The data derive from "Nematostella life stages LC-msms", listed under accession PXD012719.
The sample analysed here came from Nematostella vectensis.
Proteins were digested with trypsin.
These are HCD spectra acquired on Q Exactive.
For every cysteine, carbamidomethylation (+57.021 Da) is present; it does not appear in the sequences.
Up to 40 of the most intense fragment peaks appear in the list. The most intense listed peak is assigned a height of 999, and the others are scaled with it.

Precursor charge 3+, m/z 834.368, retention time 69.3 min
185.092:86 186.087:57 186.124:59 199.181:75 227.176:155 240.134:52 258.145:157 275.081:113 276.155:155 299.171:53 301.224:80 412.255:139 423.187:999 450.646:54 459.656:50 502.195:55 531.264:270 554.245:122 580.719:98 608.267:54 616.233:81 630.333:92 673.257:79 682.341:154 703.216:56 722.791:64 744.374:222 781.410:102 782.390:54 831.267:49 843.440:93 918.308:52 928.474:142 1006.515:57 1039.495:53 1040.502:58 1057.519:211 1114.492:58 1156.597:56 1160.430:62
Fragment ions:
276.16: y2+
554.25: y4+
682.34: y5+
781.41: y6+
928.47: y7+
1057.52: y8+
1156.60: y9+
275.08: b2+
703.22: b5+
831.27: b6+
918.31: b7+
459.66: b7++
1160.43: b9+
580.72: b9++
616.23: b10++
673.26: b11++
722.79: b12++
258.15: y2-H2O+
1040.50: y8-NH3+
450.65: b7-H2O++
186.09: AN internal
Candidates:
1) CNMCHQSLEANVEFVKYDEK: 0.99
PTMs: only the fixed ones
Elemental formula: C105H161N29O36S3
Calculated monoisotopic mass: 2500.0821 Da
Intensity explained: 42%
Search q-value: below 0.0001
Taxon: Nematostella vectensis